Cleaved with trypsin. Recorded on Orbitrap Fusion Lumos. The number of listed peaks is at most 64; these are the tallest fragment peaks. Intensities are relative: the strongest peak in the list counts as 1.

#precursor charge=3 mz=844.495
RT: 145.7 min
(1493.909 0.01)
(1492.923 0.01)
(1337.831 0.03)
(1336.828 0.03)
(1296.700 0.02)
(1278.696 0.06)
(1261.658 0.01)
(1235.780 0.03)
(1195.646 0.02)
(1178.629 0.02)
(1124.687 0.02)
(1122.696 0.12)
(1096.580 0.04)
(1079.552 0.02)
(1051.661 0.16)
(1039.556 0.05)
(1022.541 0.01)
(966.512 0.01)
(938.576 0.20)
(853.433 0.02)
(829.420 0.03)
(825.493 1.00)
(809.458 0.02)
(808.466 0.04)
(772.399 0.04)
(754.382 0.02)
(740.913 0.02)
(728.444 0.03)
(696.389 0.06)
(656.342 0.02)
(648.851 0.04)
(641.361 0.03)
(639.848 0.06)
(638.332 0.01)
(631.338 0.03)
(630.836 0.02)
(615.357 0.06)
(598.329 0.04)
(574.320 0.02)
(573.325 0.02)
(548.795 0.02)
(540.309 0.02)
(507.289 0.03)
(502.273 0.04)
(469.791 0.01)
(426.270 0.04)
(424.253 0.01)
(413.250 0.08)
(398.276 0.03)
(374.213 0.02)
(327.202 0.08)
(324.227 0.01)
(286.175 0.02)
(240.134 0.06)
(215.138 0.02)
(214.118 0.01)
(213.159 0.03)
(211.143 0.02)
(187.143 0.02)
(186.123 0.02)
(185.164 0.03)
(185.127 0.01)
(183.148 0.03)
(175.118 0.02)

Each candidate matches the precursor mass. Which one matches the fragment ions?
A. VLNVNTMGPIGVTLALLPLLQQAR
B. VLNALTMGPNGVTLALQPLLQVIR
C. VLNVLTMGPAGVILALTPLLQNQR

A fits best. Compare the matched b and y ions: 25 for A, 3 for B and 4 for C.

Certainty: 99%
Fragment matches:
175.118  y1
374.213  y3
502.273  y4
615.357  y5
728.444  y6
825.493  y7
413.250  y7(2+)
938.576  y8
469.791  y8(2+)
1051.661  y9
1122.696  y10
1235.780  y11
1336.828  y12
1492.923  y14
213.159  b2
327.202  b3
426.270  b4
540.309  b5
641.361  b6
772.399  b7
829.420  b8
1039.556  b10
1096.580  b11
1195.646  b12
1296.700  b13
598.329  y5-NH3
808.466  y7-NH3
754.382  b7-H2O
1022.541  b10-NH3
1079.552  b11-NH3
1178.629  b12-NH3
1278.696  b13-H2O
185.164  a2
398.276  a4
183.148  internal PI-CO
185.127  internal LA
186.123  internal NV-CO
187.143  internal TL-CO
211.143  internal PI
214.118  internal NV
215.138  internal TL
286.175  internal TLA
324.227  internal LLP
1337.831  y12 isotope